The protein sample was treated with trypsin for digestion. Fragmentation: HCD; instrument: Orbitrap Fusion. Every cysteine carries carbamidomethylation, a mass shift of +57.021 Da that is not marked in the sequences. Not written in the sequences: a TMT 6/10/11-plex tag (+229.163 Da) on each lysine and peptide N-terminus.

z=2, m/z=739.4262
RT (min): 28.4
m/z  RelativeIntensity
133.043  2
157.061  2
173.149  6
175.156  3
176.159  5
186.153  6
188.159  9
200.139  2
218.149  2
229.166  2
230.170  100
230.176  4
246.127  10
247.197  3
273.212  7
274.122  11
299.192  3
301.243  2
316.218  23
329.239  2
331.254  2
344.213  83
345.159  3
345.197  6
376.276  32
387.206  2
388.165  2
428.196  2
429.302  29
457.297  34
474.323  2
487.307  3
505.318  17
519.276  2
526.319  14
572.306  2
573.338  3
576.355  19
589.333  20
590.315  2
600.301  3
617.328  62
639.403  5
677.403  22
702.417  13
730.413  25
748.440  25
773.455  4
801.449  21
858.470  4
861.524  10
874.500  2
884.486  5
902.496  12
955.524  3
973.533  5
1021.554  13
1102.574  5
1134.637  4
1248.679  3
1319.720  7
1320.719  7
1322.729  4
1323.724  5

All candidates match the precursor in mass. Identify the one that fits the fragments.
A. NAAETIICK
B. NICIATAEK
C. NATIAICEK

B: NICIATAEK. Matched ions (b and y): 4 for A, 16 for B and 6 for C.

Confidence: near certain, 99%
Identified fragments:
y1 376.28
y2 505.32
y3 576.36
y4 677.40
y5 748.44
y6 861.52
y7 1021.55
y8 1134.64
b1 344.21
b2 457.30
b3 617.33
b4 730.41
b5 801.45
b6 902.50
b7 973.53
b8 1102.57
y2-H2O 487.31
b3-NH3 600.30
b6-H2O 884.49
b7-H2O 955.52
a1 316.22
a2 429.30
a3 589.33
a4 702.42
a5 773.46
a6 874.50
int. IC-CO 246.13
int. IC 274.12
int. CIA 345.16
int. ICI 387.21
immonium C(cam) 133.04
cleaved tag 230.17